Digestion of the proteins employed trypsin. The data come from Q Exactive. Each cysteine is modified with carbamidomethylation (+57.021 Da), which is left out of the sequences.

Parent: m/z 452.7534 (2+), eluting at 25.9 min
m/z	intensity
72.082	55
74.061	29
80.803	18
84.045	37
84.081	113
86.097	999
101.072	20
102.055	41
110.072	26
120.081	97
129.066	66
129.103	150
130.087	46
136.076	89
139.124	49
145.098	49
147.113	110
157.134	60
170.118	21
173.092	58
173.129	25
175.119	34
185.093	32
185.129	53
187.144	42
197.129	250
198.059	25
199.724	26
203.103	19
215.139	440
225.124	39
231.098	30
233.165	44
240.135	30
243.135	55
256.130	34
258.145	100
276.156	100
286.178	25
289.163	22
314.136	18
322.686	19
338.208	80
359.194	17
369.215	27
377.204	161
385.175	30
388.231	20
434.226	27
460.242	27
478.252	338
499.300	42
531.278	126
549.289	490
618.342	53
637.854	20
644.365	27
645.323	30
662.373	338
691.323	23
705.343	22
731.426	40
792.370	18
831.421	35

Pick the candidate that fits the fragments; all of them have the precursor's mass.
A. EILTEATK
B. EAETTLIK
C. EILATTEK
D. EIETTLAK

Result: C, EILATTEK. Compare the matched b and y ions: 5 for A, 2 for B, 8 for C and 4 for D.

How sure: very strong, 99%
Ions assigned: 147.113 is y1+, 276.156 is y2+, 377.204 is y3+, 478.252 is y4+, 549.289 is y5+, 662.373 is y6+, 388.231 is y7++, 243.135 is b2+, 129.103 is y1-H2O+, 130.087 is y1-NH3+, 258.145 is y2-H2O+, 359.194 is y3-H2O+, 460.242 is y4-H2O+, 531.278 is y5-H2O+, 644.365 is y6-H2O+, 322.686 is y6-H2O++, 225.124 is b2-H2O+, 338.208 is b3-H2O+, 102.055 is a1+, 215.139 is a2+, 145.098 is AT-CO internal, 157.134 is LA-CO internal, 173.092 is AT internal, 185.093 is TT-H2O internal, 185.129 is LA internal, 203.103 is TT internal, 231.098 is TE internal, 286.178 is LAT internal, 74.061 is imm T, 84.045 is imm E-H2O, 84.081 is imm K-NH3, 86.097 is imm L/I